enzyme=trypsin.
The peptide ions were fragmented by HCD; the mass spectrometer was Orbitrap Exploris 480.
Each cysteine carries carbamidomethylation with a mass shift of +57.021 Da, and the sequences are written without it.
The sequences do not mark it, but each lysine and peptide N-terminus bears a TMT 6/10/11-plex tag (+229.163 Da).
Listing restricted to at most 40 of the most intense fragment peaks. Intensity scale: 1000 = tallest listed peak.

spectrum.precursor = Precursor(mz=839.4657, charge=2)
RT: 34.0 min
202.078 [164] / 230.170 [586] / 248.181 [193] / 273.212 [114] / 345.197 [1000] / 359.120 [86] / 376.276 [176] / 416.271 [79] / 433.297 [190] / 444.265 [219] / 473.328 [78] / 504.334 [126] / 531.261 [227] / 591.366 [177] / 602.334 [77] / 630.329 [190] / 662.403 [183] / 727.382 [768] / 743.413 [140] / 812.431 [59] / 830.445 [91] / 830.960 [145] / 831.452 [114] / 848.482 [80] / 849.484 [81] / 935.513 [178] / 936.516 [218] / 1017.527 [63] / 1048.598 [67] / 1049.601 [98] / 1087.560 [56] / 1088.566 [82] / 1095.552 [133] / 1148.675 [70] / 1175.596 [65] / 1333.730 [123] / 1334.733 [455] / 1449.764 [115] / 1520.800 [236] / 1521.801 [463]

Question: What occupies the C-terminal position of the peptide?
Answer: Lysine [K].

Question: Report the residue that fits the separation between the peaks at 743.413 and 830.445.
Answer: The two peaks differ by 87.032; this matches serine (S), residue mass 87.032.

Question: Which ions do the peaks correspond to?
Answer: 376.276 y1, 433.297 y2, 504.334 y3, 591.366 y4, 662.403 y5, 848.482 y6, 935.513 y7, 1048.598 y8, 1333.730 y11, 345.197 b1, 531.261 b3, 630.329 b4, 743.413 b5, 830.445 b6, 1087.560 b8, 416.271 y2-NH3, 831.452 y6-NH3, 812.431 b6-H2O, 602.334 a4, 230.170 cleaved tag, 849.484 y6 isotope

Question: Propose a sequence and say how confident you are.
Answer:
1) N[+0.9840]GEVISWASAGK - 0.99

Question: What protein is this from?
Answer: Small ribosomal subunit protein uS11 (rpsK, A0A1Z3W7K0, Chryseobacterium indologenes), residues 38 to 49; it is shared, with other genes numbering 1.

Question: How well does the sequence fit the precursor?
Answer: Theoretical m/z = 839.4642, thus error = +1.7 ppm.